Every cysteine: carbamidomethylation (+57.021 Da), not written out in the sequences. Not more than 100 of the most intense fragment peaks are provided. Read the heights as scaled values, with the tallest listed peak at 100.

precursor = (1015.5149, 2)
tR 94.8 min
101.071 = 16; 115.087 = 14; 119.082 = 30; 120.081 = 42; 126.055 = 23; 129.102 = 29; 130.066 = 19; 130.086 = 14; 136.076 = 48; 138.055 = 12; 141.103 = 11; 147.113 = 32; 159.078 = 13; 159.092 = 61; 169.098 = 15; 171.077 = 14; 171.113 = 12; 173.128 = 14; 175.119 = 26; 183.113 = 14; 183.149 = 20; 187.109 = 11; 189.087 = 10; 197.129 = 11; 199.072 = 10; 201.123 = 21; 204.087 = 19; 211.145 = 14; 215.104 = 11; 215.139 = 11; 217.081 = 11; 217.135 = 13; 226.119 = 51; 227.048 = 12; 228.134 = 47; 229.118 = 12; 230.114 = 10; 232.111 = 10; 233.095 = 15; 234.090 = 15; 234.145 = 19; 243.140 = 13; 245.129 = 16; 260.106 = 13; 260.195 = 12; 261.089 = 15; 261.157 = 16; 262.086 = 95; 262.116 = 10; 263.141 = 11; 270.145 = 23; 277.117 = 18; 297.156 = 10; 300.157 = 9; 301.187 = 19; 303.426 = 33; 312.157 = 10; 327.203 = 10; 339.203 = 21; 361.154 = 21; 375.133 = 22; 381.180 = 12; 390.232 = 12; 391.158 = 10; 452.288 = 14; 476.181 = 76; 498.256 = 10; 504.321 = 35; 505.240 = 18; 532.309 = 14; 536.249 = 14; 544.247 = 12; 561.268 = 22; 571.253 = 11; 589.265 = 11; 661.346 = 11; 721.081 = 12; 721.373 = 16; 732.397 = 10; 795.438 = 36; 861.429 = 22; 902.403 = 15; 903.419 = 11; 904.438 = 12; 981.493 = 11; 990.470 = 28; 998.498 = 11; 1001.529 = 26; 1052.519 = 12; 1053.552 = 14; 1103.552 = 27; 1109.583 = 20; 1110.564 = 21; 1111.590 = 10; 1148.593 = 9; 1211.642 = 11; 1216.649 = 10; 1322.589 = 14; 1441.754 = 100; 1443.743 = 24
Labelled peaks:
- immonium Q, 101.07
- y(1)-H2O, 129.10
- y(1)-NH3, 130.09
- y(1), 147.11
- internal-AGV, 228.13
- a(2), 234.09
- y(2), 234.15
- b(2), 262.09
- internal-LPQ, 339.20
- b(3), 361.15
- internal-CVD, 375.13
- y(4), 390.23
- internal-LPQL, 452.29
- b(4), 476.18
- y(6), 532.31
- a(5), 561.27
- b(5)-H2O, 571.25
- b(5), 589.27
- y(7), 661.35
- y(14)^2, 721.37
- y(8), 732.40
- y(9), 861.43
- y(10), 990.47
- y(11), 1103.55
- y(12), 1216.65
- y(14), 1441.75
Assignment: TCVDLPQLLEEAEAAGVSK, confident
Elemental formula: C86H144N22O32S; Matched intensity: 36%; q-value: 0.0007; Protein match: Zinc transporter ZIP4 (Slc39a4, Q78IQ7); Residues: 159-177; Protein's organism: Mus musculus; Observed mass: 2029.015 Da; Order taken from the database: T1-C2, P6-Q7, G16-V17

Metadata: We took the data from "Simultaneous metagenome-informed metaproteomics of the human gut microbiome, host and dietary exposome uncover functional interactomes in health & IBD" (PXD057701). Species in the dataset: Homo sapiens and Mus musculus. The sample was digested using trypsin. These are HCD spectra.